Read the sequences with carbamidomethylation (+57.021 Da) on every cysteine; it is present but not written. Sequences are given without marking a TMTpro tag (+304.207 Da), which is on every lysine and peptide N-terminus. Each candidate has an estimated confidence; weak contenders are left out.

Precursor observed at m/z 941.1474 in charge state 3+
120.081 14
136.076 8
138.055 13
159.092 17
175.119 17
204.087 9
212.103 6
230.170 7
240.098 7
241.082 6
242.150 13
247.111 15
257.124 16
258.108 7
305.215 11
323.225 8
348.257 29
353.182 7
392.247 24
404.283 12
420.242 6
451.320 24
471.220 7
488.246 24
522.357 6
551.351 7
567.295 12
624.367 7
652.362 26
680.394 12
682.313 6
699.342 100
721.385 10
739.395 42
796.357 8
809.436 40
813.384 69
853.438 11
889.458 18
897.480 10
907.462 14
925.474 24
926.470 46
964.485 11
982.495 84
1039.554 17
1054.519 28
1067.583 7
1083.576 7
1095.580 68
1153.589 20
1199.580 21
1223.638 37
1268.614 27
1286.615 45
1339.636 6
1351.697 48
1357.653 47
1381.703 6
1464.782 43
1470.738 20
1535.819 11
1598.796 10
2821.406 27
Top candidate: SPYSWGLQQLASCLLNPNPSER (confidence 99%)
Intensity explained: 74% | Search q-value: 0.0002 | Residues the ladder does not order: P2-Y3, P17-N18, P19-E21
Annotated peaks: 136.08 Imm-Y | 159.09 Imm-W | 175.12 y1 | 212.10 internal NP | 242.15 internal LQ | 257.12 internal QQ | 305.22 tag ion | 392.25 b1 | 471.22 y4-NH3 | 488.25 y4 | 624.37 a3 | 652.36 b3 | 682.31 y6-NH3 | 699.34 y6 | 721.39 b4-H2O | 739.40 b4 | 796.36 y7-NH3 | 813.38 y7 | 897.48 a5 | 907.46 b5-H2O | 925.47 b5 | 926.47 y8 | 964.49 b6-H2O | 982.50 b6 | 1039.55 y9 | 1067.58 a7 | 1095.58 b7 | 1199.58 y10 | 1223.64 b8 | 1268.61 y11-H2O | 1286.62 y11 | 1339.64 y12-H2O | 1351.70 b9 | 1357.65 y12 | 1464.78 b10 | 1470.74 y13 | 1535.82 b11 | 1598.80 y14

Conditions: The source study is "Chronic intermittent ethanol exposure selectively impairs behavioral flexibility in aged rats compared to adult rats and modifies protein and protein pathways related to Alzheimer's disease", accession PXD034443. The sample comes from Rattus norvegicus. Recorded for this sample: material: hippocampus; time: aged (70 weeks old at start); tmt mix: ethanol gavage and water gavage rats; fraction: 22. enzyme=trypsin. Acquisition was done on Q Exactive HF.